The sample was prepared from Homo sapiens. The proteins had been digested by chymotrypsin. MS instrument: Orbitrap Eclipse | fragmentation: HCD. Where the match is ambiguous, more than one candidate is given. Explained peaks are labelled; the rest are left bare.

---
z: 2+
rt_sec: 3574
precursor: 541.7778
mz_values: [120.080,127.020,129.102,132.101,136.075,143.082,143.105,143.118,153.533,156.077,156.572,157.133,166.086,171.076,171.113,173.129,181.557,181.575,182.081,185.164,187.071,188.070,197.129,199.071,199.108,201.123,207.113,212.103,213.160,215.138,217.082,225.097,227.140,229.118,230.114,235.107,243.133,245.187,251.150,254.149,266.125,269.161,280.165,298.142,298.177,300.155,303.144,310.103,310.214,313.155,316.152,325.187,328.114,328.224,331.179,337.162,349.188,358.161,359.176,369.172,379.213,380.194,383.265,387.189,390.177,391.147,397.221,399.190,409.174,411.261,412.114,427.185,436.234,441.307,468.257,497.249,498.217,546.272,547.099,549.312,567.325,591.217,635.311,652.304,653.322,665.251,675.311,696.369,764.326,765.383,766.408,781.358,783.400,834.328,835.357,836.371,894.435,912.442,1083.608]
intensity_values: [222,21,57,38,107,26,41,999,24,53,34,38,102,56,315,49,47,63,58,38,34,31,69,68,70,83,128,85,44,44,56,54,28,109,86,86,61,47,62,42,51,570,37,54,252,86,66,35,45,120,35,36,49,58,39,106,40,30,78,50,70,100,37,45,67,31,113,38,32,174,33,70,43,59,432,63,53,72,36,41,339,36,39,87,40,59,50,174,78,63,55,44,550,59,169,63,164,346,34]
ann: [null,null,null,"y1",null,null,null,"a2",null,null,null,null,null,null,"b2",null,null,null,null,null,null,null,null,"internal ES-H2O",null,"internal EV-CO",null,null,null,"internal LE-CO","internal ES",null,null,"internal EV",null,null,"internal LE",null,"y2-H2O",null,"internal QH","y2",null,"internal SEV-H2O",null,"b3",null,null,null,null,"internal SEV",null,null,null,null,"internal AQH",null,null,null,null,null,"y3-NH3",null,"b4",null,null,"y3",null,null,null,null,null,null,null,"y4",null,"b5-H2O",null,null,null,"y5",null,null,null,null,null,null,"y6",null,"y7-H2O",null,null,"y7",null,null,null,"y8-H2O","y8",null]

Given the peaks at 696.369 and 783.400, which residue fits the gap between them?
A difference of 87.031 is observed; it matches serine (S), residue mass 87.032.

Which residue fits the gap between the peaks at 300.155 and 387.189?
Observed 87.034, residue mass 87.032, matched to serine (S).

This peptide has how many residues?
Residue count: 10.

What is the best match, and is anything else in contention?
  GLESEVAQHL (0.99)

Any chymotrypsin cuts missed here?
Yes, 1; the enzyme did not cut after L2.

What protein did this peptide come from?
Glycerol-3-phosphate dehydrogenase, mitochondrial (GPD2, P43304), residues 488 to 497.